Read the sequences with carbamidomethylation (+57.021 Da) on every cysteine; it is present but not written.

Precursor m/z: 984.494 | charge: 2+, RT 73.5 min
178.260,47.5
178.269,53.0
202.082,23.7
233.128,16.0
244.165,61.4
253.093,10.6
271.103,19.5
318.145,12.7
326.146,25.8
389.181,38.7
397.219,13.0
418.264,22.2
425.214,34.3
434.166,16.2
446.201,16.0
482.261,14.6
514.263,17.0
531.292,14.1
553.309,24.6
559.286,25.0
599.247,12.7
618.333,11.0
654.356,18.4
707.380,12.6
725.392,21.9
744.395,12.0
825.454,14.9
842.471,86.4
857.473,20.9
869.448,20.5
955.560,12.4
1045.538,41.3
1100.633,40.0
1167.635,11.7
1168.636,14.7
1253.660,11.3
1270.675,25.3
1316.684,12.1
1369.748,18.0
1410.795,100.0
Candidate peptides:
  NSSYFVEWIPNNVKTAV (good, 90%)
Calculated mass: 1966.9789 Da; Backbone bonds with an ion: 6 of 16; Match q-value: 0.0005; Measured neutral mass: 1966.973 Da
Ions assigned: 842.47: y8, 425.21: internal PNNV, 326.15: internal PNN, 1270.68: y11, 553.31: internal PNNVK, 202.08: b2, 418.26: y4, 271.10: b3-18, 654.36: internal PNNVKT, 1369.75: y12, 434.17: b4-18, 397.22: internal WIP, 599.25: b5, 955.56: y9, 1253.66: y11-17

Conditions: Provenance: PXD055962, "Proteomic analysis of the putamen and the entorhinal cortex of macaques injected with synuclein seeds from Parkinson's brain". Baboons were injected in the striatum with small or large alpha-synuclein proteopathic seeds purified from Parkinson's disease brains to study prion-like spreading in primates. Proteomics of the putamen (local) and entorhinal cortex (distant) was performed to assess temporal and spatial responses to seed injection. Recorded for this sample: organism: Papio (baboon). The peptides come from proteins digested with trypsin. Spectra from Orbitrap Fusion Lumos, fragmentation method HCD.